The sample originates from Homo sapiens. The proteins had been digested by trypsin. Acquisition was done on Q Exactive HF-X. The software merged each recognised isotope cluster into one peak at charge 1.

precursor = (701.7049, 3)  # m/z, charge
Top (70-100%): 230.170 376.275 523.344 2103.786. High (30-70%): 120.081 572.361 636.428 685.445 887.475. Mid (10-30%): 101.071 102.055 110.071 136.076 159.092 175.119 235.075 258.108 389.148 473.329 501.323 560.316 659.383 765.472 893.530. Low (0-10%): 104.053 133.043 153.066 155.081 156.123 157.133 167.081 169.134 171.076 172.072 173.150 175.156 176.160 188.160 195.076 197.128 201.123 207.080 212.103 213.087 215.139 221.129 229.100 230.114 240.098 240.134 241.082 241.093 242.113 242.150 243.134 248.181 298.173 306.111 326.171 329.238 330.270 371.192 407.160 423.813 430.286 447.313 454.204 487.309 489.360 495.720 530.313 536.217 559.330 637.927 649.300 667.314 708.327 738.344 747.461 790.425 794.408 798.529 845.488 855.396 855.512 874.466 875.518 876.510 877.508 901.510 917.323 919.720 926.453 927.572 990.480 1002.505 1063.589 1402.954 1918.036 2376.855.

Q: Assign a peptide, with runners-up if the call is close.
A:
1) M(ox)ASTFIGNSTAIQELFK(tmt) - 99%

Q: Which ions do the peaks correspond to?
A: 376.275 [y1] | 523.344 [y2] | 636.428 [y3] | 765.472 [y4] | 893.530 [y5] | 306.111 [b3] | 407.160 [b4] | 667.314 [b6] | 747.461 [y4-H2O] | 875.518 [y5-H2O] | 876.510 [y5-NH3] | 155.081 [b2-CH4SO] | 242.113 [b3-CH4SO] | 389.148 [b4-H2O] | 536.217 [b5-H2O] | 649.300 [b6-H2O] | 371.192 [internal IQE] | 101.071 [imm(Q)] | 102.055 [imm(E)] | 104.053 [imm(M)] | 120.081 [imm(F)] | 230.170 [whole tag]

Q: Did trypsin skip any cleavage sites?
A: It has none.

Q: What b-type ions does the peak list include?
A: b3, b4 and b6.

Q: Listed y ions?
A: y1, y2, y3, y4 and y5.

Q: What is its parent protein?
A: Tubulin beta-6 chain (TUBB6, Q9BUF5), residues 363 to 379.